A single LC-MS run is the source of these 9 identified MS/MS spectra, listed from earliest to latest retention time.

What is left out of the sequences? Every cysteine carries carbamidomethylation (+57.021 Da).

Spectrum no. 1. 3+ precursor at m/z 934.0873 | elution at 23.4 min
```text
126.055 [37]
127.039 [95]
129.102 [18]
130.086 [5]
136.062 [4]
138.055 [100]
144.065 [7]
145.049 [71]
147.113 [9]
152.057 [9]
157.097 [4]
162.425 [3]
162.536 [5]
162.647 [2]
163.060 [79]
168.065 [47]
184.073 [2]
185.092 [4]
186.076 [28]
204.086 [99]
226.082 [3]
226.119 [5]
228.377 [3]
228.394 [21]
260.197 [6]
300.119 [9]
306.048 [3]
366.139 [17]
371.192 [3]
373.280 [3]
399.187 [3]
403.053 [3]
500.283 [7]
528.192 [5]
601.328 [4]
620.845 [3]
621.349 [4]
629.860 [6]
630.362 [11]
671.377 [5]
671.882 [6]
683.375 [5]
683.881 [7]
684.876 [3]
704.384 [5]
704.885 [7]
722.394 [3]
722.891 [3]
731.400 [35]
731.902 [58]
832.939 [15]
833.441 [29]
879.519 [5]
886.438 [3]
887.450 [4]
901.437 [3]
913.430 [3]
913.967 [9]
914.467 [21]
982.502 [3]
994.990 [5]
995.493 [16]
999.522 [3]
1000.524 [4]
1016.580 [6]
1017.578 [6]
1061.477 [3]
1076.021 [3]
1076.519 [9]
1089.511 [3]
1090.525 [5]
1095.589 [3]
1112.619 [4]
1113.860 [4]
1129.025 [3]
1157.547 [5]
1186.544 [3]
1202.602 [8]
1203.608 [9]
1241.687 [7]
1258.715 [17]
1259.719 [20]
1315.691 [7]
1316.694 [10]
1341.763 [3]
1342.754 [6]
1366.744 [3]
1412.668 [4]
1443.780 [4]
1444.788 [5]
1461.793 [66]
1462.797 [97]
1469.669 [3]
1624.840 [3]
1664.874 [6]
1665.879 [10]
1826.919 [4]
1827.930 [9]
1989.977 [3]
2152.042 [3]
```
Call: KN[Glycan:HexNAc2Hex7]HTYELLIK with an M+1 precursor 90%
Peak labels:
mz,ion
138.055,HexNAc fragment oxonium
204.086,HexNAc oxonium
1462.797,Y1 iso1
1461.793,Y1
731.902,Y1++ iso1
168.065,HexNAc-2H2O oxonium
731.400,Y1++
833.441,Y2++ iso1
186.076,HexNAc-H2O oxonium
914.467,Y3++ iso1
1259.719,Y0 iso1
129.102,y1-H2O
366.139,HexHexNAc oxonium
1258.715,Y0
995.493,Y4++ iso1
832.939,Y2++
630.362,Y0++ iso1
1665.879,Y2 iso1
913.967,Y3++
1827.930,Y3 iso1
147.113,y1
1076.519,Y5++ iso1
144.065,HexNAc fragment oxonium
500.283,y8-NH3++
1664.874,Y2
629.860,Y0++
1017.578,y8 iso1
1016.580,y8
260.197,y2
994.990,Y4++
226.119,b2-NH3
130.086,y1-NH3
528.192,Hex2HexNAc oxonium
879.519,y7
1826.919,Y3
1000.524,b8 iso1
1112.619,b9
1095.589,b9-NH3
999.522,b8
1076.021,Y5++
982.502,b8-NH3
373.280,y3
886.438,b7

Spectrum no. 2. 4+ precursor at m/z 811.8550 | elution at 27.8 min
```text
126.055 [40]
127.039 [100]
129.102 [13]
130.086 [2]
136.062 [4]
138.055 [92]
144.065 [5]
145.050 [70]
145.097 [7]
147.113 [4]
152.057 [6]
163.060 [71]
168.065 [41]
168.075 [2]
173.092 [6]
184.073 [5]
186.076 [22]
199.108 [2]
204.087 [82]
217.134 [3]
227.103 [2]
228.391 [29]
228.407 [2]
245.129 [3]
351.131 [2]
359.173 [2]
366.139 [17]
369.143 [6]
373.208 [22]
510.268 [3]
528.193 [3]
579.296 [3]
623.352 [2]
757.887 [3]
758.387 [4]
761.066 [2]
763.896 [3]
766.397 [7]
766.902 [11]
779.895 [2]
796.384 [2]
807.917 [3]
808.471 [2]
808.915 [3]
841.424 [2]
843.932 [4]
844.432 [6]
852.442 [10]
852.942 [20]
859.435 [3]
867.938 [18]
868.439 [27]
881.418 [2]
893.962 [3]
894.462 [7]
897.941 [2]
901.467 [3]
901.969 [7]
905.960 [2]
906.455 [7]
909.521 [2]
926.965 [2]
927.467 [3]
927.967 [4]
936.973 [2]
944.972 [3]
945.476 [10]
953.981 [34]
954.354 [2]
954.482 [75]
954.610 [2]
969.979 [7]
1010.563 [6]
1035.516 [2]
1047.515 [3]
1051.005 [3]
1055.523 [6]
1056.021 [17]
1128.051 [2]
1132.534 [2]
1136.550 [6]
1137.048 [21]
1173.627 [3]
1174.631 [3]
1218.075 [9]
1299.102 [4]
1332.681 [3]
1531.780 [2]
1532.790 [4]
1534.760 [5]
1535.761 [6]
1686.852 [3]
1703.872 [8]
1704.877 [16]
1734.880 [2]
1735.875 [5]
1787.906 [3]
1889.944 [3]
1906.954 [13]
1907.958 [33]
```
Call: ATPFN[Glycan:HexNAc2Hex7]YTTGKLHPEK 90%
Peak labels:
mz,ion
138.055,HexNAc fragment oxonium
204.087,HexNAc oxonium
954.482,Y1++ iso1
168.065,HexNAc-2H2O oxonium
953.981,Y1++
373.208,y3
186.076,HexNAc-H2O oxonium
852.942,Y0++ iso1
366.139,HexHexNAc oxonium
1704.877,Y0 iso1
1906.954,Y1
129.102,y1-H2O
766.902,y13++ iso1
852.442,Y0++
1703.872,Y0
766.397,y13++
145.097,a2
1055.523,Y2++
173.092,b2
1136.550,Y3++
1010.563,y9
144.065,HexNAc fragment oxonium
758.387,y13-NH3++ iso1
147.113,y1
1174.631,y10 iso1
757.887,y13-NH3++
510.268,y4
1173.627,y10
528.193,Hex2HexNAc oxonium
807.917,y14-H2O++
909.521,y8
623.352,y5
130.086,y1-NH3
1531.780,y13
808.471,y7
359.173,int PFN

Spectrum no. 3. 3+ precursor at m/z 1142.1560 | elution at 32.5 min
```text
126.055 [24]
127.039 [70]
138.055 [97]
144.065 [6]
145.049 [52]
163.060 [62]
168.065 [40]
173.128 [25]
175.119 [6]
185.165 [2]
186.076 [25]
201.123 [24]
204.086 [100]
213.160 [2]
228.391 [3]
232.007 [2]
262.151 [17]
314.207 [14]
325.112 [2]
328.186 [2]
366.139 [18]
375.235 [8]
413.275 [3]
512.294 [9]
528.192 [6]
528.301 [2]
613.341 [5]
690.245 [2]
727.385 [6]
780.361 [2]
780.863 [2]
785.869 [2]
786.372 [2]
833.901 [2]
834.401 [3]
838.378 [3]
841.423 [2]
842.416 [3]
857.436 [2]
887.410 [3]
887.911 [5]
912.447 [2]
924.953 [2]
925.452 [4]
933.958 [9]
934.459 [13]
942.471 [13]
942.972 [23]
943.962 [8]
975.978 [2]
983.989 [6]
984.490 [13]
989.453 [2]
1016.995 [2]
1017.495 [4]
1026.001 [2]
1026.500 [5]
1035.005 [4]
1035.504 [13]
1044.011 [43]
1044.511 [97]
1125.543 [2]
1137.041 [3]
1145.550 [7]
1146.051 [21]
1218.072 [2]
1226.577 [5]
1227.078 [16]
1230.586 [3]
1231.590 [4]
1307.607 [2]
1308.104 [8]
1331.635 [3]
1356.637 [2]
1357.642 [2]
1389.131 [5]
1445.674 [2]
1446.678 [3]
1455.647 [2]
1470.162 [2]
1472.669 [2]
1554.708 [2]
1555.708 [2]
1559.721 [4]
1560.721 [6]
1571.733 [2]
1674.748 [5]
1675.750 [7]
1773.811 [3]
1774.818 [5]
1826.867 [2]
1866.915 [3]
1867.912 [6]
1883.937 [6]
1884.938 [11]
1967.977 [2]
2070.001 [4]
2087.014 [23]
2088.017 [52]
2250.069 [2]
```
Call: TVIVDNNTWNNTHISR with an N-glycan of composition HexNAc2Hex7 (+1540.529 Da) (unlocalised) 90%
Peak labels:
mz,ion
204.086,HexNAc oxonium
1044.511,Y1++ iso1
138.055,HexNAc fragment oxonium
2088.017,Y1 iso1
1044.011,Y1++
168.065,HexNAc-2H2O oxonium
186.076,HexNAc-H2O oxonium
173.128,a2
201.123,b2
942.972,Y0++ iso1
2087.014,Y1
366.139,HexHexNAc oxonium
262.151,y2
314.207,b3
942.471,Y0++
1884.938,Y0 iso1
512.294,y4
375.235,y3
1145.550,Y2++
144.065,HexNAc fragment oxonium
1883.937,Y0
175.119,y1
727.385,y6
528.192,Hex2HexNAc oxonium
613.341,y5
1226.577,Y3++
842.416,y14++
413.275,b4
328.186,int IVD
1307.607,Y4++
1357.642,y11 iso1
185.165,int VI-CO
1356.637,y11
528.301,b5
786.372,y13++ iso1
841.423,y7
857.436,b8
785.869,y13++
213.160,int VI
833.901,y14-NH3++

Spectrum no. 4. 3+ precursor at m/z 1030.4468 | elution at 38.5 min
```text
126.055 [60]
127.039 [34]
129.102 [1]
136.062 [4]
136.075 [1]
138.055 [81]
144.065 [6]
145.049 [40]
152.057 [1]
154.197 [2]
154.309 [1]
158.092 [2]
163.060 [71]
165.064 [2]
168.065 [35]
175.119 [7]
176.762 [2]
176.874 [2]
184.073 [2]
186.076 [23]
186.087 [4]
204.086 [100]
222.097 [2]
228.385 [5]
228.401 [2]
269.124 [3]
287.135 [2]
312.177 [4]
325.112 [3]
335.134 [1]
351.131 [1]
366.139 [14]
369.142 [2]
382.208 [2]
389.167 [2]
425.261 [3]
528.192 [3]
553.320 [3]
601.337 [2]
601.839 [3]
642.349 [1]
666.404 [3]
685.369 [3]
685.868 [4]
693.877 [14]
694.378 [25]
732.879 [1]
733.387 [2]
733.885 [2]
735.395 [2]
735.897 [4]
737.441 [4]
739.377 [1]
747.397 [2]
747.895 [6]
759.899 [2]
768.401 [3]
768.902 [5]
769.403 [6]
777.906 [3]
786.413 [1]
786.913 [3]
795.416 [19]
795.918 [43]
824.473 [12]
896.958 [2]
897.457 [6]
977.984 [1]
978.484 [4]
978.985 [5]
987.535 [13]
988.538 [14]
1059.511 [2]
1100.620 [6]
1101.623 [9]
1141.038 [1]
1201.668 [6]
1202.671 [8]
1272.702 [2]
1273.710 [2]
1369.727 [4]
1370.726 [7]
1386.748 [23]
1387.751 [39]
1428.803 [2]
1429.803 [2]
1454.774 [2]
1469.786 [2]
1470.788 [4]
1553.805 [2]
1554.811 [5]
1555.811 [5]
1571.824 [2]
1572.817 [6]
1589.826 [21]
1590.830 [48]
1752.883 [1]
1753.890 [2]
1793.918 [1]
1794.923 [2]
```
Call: N[Glycan:HexNAc2Hex8]ATLYSALQLHR 90%
Peak labels:
mz,ion
204.086,HexNAc oxonium
138.055,HexNAc fragment oxonium
1387.751,Y0 iso1
168.065,HexNAc-2H2O oxonium
1386.748,Y0
186.076,HexNAc-H2O oxonium
1589.826,Y1
795.416,Y1++
693.877,Y0++
988.538,y8 iso1
366.139,HexHexNAc oxonium
987.535,y8
824.473,y7
1202.671,y10 iso1
175.119,y1
144.065,HexNAc fragment oxonium
1201.668,y10
1100.620,y9
186.087,b2
312.177,y2
737.441,y6
269.124,b3-H2O
553.320,y4
425.261,y3
666.404,y5
528.192,Hex2HexNAc oxonium
601.839,y10++ iso1
1273.710,y11 iso1
382.208,b4-H2O
287.135,b3
158.092,a2
601.337,y10++
896.958,Y2++
1272.702,y11
977.984,Y3++
136.075,immonium Y

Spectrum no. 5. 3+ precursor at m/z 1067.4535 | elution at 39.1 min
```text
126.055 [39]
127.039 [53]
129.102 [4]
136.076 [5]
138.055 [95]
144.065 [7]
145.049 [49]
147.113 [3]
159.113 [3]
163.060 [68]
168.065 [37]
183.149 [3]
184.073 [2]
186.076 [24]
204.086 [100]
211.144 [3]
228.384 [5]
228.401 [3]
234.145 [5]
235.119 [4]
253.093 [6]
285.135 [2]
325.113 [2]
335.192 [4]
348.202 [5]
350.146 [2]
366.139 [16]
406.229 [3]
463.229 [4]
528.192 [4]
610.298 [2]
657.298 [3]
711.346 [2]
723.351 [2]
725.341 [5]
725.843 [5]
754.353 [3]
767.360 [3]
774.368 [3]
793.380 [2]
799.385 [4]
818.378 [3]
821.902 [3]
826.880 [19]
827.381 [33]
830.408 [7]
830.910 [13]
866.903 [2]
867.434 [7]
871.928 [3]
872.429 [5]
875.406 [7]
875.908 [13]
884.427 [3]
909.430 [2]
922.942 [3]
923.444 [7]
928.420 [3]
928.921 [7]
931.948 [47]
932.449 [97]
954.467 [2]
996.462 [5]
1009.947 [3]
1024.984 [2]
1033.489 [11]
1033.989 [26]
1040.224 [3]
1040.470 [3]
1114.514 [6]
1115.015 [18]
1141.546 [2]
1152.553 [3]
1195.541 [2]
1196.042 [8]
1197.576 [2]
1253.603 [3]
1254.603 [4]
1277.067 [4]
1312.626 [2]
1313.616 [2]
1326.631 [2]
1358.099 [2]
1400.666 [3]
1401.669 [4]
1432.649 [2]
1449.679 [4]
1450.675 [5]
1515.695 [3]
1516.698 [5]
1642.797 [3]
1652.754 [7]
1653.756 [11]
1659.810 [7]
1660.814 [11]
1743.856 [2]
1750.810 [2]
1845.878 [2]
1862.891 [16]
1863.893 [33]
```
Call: IPHDFTGVSWN[Glycan:HexNAc2Hex7]ATSK 90%
Peak labels:
mz,ion
204.086,HexNAc oxonium
932.449,y9-NH3
138.055,HexNAc fragment oxonium
931.948,Y1++
168.065,HexNAc-2H2O oxonium
1863.893,Y1 iso1
186.076,HexNAc-H2O oxonium
366.139,HexHexNAc oxonium
1862.891,Y1
830.910,Y0++ iso1
1660.814,Y0 iso1
1033.489,y10-NH3
144.065,HexNAc fragment oxonium
867.434,b8
830.408,Y0++
1659.810,Y0
253.093,int HD
1114.514,Y3++
725.843,y13++ iso1
234.145,y2
348.202,b3
725.341,y13++
1450.675,y13 iso1
235.119,int PH
335.192,y3
528.192,Hex2HexNAc oxonium
1449.679,y13
463.229,b4
129.102,y1-H2O
183.149,a2
211.144,b2
406.229,y4
147.113,y1
610.298,b5
711.346,b6
954.467,b9
350.146,int PHD
793.380,y7
1195.541,Y4++
1432.649,y13-NH3
1312.626,y12

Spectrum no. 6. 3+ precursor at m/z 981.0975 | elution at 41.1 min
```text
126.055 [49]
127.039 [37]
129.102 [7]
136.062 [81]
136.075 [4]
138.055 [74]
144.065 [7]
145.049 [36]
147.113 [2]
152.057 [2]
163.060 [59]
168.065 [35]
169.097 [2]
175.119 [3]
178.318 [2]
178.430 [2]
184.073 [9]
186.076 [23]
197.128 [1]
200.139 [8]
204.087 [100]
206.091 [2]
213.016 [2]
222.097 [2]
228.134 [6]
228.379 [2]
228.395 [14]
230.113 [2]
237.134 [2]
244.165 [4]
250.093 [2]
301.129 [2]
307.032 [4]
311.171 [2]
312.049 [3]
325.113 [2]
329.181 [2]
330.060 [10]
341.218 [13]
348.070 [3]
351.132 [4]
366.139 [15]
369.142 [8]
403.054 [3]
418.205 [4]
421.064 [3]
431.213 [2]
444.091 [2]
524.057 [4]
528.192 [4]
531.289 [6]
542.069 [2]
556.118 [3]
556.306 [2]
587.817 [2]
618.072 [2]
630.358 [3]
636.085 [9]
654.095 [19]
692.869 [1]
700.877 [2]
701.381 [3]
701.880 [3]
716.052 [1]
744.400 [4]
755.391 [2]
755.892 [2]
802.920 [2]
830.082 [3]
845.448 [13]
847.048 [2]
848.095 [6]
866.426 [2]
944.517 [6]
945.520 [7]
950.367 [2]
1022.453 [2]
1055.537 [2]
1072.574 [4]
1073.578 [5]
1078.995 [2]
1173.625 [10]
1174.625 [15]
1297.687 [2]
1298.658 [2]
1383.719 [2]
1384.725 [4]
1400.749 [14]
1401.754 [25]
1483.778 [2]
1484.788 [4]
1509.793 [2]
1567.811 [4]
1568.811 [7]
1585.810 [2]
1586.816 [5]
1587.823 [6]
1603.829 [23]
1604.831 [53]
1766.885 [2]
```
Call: N[Glycan:HexNAc2Hex7]ITQVTNVLNER 90%
Peak labels:
mz,ion
204.087,HexNAc oxonium
138.055,HexNAc fragment oxonium
168.065,HexNAc-2H2O oxonium
186.076,HexNAc-H2O oxonium
1603.829,Y1
366.139,HexHexNAc oxonium
1400.749,Y0
845.448,y7
1173.625,y10
200.139,a2
144.065,HexNAc fragment oxonium
945.520,y8 iso1
228.134,b2
944.517,y8
531.289,y4
1073.578,y9 iso1
1072.574,y9
744.400,y6
418.205,y3
528.192,Hex2HexNAc oxonium
175.119,y1
701.880,Y0++ iso2
630.358,y5
701.381,Y0++ iso1
329.181,b3
556.306,b5
311.171,b3-H2O
700.877,Y0++

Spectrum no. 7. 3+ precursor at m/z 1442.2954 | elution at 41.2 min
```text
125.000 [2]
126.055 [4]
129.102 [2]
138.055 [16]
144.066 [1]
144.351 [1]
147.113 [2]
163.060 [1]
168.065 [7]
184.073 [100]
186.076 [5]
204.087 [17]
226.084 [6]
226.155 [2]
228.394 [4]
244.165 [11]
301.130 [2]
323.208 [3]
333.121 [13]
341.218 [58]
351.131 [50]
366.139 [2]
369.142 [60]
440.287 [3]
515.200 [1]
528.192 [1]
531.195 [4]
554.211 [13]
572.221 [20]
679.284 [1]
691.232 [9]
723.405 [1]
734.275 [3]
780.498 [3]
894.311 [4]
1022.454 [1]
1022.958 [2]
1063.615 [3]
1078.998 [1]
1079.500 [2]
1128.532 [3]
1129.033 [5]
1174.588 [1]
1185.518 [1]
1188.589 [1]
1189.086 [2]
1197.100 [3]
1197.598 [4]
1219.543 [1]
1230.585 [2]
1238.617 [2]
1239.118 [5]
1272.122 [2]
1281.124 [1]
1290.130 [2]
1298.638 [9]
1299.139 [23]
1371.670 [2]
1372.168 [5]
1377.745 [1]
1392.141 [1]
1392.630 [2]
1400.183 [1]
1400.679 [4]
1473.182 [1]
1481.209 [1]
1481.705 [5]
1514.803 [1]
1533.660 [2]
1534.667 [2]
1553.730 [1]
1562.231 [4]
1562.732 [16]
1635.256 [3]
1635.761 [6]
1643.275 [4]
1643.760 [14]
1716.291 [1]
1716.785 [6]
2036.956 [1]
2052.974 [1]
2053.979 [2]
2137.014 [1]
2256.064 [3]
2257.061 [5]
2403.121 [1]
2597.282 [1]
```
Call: HYTN[Glycan:HexNAc4Hex6Fuc1]YSLHNAEPADNLLVPPK with an M+1 precursor 90%
Peak labels:
mz,ion
341.218,y3
1299.139,Y1++ iso1
204.087,HexNAc oxonium
1562.732,Y4++ iso1
138.055,HexNAc fragment oxonium
244.165,y2
1298.638,Y1++
168.065,HexNAc-2H2O oxonium
1481.705,Y3++ iso1
1372.168,Y1+Fuc++ iso1
186.076,HexNAc-H2O oxonium
1197.598,Y0++ iso1
1562.231,Y4++
1400.679,Y2++ iso1
1063.615,y10
440.287,y4
780.498,y7
323.208,y3-H2O
1197.100,Y0++
147.113,y1
366.139,HexHexNAc oxonium
2053.979,b18 iso1
1371.670,Y1+Fuc++
301.130,b2
226.155,y2-H2O
129.102,y1-H2O
1514.803,y14
2052.974,b18
1481.209,Y3++
528.192,Hex2HexNAc oxonium
1377.745,y13
1400.183,Y2++
144.066,HexNAc fragment oxonium
679.284,b5

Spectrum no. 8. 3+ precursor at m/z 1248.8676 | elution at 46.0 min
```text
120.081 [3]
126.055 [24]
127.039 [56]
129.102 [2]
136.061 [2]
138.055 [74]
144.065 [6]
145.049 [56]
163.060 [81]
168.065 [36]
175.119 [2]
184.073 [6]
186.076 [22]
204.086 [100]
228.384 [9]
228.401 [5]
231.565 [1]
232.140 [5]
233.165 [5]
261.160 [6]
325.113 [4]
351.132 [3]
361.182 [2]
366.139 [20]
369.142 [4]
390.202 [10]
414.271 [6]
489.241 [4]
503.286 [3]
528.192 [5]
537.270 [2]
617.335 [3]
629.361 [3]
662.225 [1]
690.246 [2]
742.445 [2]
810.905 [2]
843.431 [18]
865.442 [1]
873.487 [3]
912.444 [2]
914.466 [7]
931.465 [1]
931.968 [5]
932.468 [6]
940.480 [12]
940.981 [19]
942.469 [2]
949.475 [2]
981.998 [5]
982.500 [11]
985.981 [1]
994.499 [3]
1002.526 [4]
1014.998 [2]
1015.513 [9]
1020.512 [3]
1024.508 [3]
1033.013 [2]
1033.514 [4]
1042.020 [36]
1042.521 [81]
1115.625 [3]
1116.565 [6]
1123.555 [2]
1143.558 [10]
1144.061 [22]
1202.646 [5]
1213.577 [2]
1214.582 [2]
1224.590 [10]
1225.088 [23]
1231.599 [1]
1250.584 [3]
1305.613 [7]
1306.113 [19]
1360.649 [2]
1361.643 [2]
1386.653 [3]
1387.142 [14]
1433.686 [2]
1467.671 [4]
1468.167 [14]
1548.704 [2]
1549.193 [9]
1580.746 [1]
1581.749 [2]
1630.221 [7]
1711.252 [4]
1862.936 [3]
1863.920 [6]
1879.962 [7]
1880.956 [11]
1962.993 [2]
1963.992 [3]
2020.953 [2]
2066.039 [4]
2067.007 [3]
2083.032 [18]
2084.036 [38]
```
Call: IFELFN[Glycan:HexNAc2Hex9]TTAPEKQEGR 90%
Peak labels:
mz,ion
204.086,HexNAc oxonium
1042.521,Y1++ iso1
138.055,HexNAc fragment oxonium
2084.036,Y1 iso1
1042.020,Y1++
168.065,HexNAc-2H2O oxonium
1225.088,Y3++ iso1
186.076,HexNAc-H2O oxonium
1144.061,Y2++ iso1
366.139,HexHexNAc oxonium
940.981,Y0++ iso1
1306.113,Y4++ iso1
843.431,y7
2083.032,Y1
940.480,Y0++
1880.956,Y0 iso1
1143.558,Y2++
1224.590,Y3++
390.202,b3
1015.513,y9
1879.962,Y0
914.466,y8
1305.613,Y4++
261.160,b2
1116.565,y10
144.065,HexNAc fragment oxonium
528.192,Hex2HexNAc oxonium
233.165,a2
232.140,y2
489.241,y4
120.081,immonium F
503.286,b4
617.335,y5
1020.512,b9-NH3
1214.582,y11-NH3 iso1
1213.577,y11-NH3
361.182,y3
1361.643,y12-NH3 iso1
1360.649,y12-NH3
175.119,y1
537.270,int FELF
865.442,b7

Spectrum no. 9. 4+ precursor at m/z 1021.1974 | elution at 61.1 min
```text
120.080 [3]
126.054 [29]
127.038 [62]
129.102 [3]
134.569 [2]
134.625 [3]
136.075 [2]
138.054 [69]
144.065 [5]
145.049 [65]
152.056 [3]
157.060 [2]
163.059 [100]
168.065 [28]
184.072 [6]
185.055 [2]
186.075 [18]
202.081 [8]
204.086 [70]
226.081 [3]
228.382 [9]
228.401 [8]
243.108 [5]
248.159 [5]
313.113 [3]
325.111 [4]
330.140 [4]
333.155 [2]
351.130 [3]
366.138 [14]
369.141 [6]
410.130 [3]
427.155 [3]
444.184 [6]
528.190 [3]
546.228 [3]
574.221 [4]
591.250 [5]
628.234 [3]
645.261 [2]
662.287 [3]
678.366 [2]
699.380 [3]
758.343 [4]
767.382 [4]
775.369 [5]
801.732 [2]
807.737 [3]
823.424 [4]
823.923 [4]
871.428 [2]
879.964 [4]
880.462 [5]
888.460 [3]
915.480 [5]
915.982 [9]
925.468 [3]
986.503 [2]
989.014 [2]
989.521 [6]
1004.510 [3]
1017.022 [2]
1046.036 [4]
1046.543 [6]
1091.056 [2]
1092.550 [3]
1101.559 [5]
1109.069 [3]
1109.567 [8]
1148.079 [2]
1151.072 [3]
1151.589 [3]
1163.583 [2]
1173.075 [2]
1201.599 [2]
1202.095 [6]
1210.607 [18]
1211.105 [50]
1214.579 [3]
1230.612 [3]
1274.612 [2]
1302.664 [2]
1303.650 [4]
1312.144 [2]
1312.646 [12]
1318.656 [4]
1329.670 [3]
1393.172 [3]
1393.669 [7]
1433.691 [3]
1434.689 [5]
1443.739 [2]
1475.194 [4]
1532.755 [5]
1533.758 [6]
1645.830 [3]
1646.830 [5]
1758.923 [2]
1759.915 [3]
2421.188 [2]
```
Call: SNQNFALIVDGHFAEVN[Glycan:HexNAc2Hex9]ITK 90%
Peak labels:
mz,ion
204.086,HexNAc oxonium
138.054,HexNAc fragment oxonium
1211.105,Y1++ iso1
168.065,HexNAc-2H2O oxonium
186.075,HexNAc-H2O oxonium
1210.607,Y1++
366.138,HexHexNAc oxonium
1312.646,y12-NH3
1109.567,Y0++ iso1
202.081,b2
1393.669,Y3++ iso1
444.184,b4
184.072,b2-H2O
144.065,HexNAc fragment oxonium
591.250,b5
775.369,b7
248.159,y2
330.140,b3
758.343,b7-NH3
574.221,b5-NH3
129.102,y1-H2O
1109.069,Y0++
888.460,b8
1393.172,Y3++
528.190,Hex2HexNAc oxonium
427.155,b4-NH3
313.113,b3-NH3
662.287,b6
120.080,immonium F
1329.670,y12
1230.612,y11
645.261,b6-NH3
1312.144,Y2++
333.155,int NFA
185.055,b2-NH3
871.428,b8-NH3

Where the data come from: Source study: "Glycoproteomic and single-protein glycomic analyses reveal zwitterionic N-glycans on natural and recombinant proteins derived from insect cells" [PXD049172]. Organisms in this study: Spodoptera frugiperda and Trichoplusia ni. Sample conditions: strain: Sf9; material: whole cell lysate; medium: IPL-41 medium without additives; time: 4 days; extract: tryptic glycopeptides, IP-HILIC enriched; fraction: IP-HILIC fraction 35. Enzyme used for proteolysis: trypsin. Recorded on Orbitrap Exploris 480.